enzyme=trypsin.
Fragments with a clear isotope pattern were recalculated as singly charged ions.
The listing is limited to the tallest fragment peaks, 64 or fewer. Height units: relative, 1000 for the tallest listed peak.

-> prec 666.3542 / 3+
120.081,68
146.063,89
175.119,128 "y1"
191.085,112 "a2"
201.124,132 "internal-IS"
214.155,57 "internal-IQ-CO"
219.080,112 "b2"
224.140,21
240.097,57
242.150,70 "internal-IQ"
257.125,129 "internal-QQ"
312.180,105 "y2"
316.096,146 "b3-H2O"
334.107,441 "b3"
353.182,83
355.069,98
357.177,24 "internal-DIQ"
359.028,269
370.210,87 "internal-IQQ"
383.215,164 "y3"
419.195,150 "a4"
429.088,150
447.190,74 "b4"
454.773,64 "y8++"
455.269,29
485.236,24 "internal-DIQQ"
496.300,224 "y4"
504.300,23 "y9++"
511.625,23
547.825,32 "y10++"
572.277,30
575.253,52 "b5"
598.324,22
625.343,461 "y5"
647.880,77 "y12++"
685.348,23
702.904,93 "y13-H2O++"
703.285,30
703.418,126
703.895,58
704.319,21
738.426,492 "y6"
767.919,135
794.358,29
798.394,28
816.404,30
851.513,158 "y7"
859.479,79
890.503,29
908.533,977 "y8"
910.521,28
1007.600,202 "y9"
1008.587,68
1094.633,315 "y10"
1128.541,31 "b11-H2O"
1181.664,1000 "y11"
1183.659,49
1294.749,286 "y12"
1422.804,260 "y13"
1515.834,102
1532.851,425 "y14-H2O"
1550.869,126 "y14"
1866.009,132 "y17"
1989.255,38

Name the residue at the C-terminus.
The residue is arginine (R).

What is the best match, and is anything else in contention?
MSDIQQISSVGLLELAHR (very strong, 99%)

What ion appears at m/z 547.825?
Ion: y10++. m/z: 547.825. Corresponds to the last 10 residues (SVGLLELAHR), charge 2+.

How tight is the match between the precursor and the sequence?
The error is -0.2 ppm relative to the theoretical m/z of 666.3543.